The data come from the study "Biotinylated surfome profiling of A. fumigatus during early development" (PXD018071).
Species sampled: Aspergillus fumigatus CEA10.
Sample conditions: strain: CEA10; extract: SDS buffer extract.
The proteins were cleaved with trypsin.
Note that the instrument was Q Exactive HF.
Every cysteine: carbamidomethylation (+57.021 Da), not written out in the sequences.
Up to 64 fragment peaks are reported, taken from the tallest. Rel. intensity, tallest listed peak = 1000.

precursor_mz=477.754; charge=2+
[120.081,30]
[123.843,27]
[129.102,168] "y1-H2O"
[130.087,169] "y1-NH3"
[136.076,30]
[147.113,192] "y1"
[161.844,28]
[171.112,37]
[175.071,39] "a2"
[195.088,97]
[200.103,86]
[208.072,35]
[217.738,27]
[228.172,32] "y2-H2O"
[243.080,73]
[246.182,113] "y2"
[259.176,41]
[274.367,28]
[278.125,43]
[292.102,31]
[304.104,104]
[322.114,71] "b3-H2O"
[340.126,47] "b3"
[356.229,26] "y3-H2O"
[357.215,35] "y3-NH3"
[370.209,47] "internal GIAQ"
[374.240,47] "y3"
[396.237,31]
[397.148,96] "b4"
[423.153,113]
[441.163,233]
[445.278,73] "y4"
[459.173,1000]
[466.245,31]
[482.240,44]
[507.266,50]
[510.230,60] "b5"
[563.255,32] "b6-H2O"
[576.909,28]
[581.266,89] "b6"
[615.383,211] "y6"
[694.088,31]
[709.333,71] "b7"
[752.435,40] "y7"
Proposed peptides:
  DSHGIAQVK: 99%
Monoisotopic mass: 953.4930 Da
Intensity explained: 42%
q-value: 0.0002
Protein: Ribosomal 40S subunit protein S13 (RPS13, A0A229WSP8)
Location: 56-64
Taxon: Aspergillus fumigatus
Precursor neutral mass: 953.493 Da